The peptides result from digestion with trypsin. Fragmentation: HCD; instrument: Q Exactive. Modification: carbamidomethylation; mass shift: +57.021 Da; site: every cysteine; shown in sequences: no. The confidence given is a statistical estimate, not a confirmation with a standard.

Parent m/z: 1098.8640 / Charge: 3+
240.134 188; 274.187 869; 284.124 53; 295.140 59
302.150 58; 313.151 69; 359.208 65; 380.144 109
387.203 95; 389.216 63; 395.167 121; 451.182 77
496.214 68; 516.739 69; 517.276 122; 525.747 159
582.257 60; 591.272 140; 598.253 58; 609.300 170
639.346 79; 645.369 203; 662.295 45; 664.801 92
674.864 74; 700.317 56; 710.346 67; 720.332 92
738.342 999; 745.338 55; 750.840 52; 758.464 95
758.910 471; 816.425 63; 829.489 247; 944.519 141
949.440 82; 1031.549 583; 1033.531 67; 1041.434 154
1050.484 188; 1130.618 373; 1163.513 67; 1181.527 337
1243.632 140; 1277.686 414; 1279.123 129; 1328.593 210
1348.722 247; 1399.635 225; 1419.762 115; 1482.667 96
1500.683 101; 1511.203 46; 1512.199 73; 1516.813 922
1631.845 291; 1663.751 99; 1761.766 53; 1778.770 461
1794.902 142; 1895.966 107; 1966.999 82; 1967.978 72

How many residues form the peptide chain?
Length: 30 residues.

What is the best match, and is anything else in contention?
HAGETLEPNTMFATYDPAAFVSDAIKQDVR, confident

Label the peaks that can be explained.
274.19 (y(2)), 389.22 (y(3)), 517.28 (y(4)), 645.37 (y(5)), 829.49 (y(7)), 944.52 (y(8)), 1031.55 (y(9)), 1130.62 (y(10)), 1277.69 (y(11)), 639.35 (y(11)^2+), 1348.72 (y(12)), 674.86 (y(12)^2+), 1419.76 (y(13)), 1516.81 (y(14)), 758.91 (y(14)^2+), 1631.85 (y(15)), 816.43 (y(15)^2+), 1794.90 (y(16)), 1895.97 (y(17)), 1967.00 (y(18)), 1279.12 (y(23)^2+), 395.17 (b(4)), 496.21 (b(5)), 609.30 (b(6)), 738.34 (b(7)), 949.44 (b(9)), 1050.48 (b(10)), 525.75 (b(10)^2+), 1181.53 (b(11)), 591.27 (b(11)^2+), 1328.59 (b(12)), 664.80 (b(12)^2+), 1399.64 (b(13)), 700.32 (b(13)^2+), 1500.68 (b(14)), 750.84 (b(14)^2+), 1663.75 (b(15)), 1778.77 (b(16)), 1511.20 (b(28)^2+), 720.33 (b(7)-H2O), 516.74 (b(10)-H2O^2+), 1163.51 (b(11)-H2O), 582.26 (b(11)-H2O^2+), 1482.67 (b(14)-H2O), 710.35 (a(7)), 240.13 (internal PAA), 284.12 (internal DPA), 295.14 (internal PNT-H2O), 313.15 (internal PNT), 380.14 (internal TYD), 387.20 (internal PAAF), 451.18 (internal ATYD), 662.30 (internal PNTMFA)

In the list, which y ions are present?
y2, y3, y4, y5, y7, y8, y9, y10, y11, y12, y13, y14, y15, y16, y17, y18 and y23.

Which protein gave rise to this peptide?
Uncharacterized protein (LtaPh_1301300, A0A640KC34, Leishmania tarentolae), residues 195 to 224.

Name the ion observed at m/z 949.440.
The ion observed at m/z 949.440 is b(9). It represents the first 9 residues (HAGETLEPN), charge 1+.